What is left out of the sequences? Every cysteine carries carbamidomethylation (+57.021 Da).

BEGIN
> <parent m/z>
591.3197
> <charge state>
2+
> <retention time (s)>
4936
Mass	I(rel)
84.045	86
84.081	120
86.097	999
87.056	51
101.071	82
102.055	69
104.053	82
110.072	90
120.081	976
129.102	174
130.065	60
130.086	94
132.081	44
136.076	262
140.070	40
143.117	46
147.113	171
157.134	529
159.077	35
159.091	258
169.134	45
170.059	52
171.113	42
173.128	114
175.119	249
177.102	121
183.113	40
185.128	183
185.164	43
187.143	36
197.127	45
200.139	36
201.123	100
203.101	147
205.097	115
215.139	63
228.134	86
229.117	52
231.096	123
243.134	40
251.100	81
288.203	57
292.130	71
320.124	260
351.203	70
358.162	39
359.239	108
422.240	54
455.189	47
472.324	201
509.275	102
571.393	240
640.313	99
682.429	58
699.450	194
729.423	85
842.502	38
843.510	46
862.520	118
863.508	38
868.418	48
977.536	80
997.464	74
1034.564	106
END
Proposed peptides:
#1 FGDYQVLAIR, probability 0.50
#2 FGDYQVIAIR, probability 0.50
These differ only by I and L, which have the same mass.
Neutral mass: 1180.625 Da
Peak identities (best match): imm Q-17 at 84.045, imm L/I at 86.097, imm Q at 101.071, imm F at 120.081, imm Y at 136.076, int LA-28 at 157.134, y1 at 175.119, a2 at 177.102, int LA at 185.128, int QV-28 at 200.139, b2 at 205.097, int QV at 228.134, y2 at 288.203, a3 at 292.130, b3 at 320.124, y3 at 359.239, y4 at 472.324, y9-17^2 at 509.275, y5 at 571.393, y6-17 at 682.429, y6 at 699.450, y7 at 862.520, y8 at 977.536, y9 at 1034.564

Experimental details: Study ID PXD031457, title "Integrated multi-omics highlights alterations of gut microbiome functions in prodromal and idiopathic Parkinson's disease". Sample details: organism: human gut metagenome; material: feces. Peptides were generated by digestion with trypsin. Spectrometer: Q Exactive HF.